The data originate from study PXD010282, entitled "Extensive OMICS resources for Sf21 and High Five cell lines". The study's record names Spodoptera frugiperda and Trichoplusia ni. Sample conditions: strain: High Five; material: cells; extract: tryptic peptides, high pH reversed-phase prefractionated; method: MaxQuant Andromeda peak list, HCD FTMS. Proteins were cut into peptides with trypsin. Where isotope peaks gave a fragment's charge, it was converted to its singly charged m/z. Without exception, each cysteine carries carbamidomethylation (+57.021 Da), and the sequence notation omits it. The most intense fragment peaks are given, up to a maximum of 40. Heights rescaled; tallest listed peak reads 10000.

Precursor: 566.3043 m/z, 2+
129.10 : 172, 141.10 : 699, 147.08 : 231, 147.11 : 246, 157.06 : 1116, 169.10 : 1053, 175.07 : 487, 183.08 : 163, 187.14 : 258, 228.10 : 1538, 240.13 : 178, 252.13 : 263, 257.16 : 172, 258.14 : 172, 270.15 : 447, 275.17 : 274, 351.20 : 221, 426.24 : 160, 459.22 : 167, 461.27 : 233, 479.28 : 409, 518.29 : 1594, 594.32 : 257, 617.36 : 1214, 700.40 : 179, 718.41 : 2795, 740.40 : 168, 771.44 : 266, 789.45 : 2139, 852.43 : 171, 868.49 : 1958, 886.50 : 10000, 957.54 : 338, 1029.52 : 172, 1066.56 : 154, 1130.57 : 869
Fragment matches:
- 886.50: y9
- 718.41: y7
- 789.45: y8
- 868.49: y9-H2O
- 518.29: y5
- 228.10: b3-H2O
- 617.36: y6
- 157.06: b2-H2O
- 169.10: int. AP
- 141.10: int. AP-CO
- 175.07: b2
- 270.15: int. PAT
- 957.54: y10
- 275.17: y2
- 771.44: y8-H2O
- 252.13: int. PAT-H2O
- 147.11: y1
- 461.27: y4
- 147.08: a2
- 700.40: y7-H2O
- 240.13: int. APA
- 129.10: y1-H2O
- 257.16: y2-H2O
- 258.14: y2-NH3
- 426.24: int. PATVG
Rank 1: SSAPATVGSVQK - near certain, 99%
PTMs: none; Formula: C47H82N14O18; Calculated mass: 1130.5932 Da; Precursor mass error: +0.8 ppm; Intensity explained: 90%; Backbone bonds with an ion: 9 of 11; Peptide ends: one end was not made by the enzyme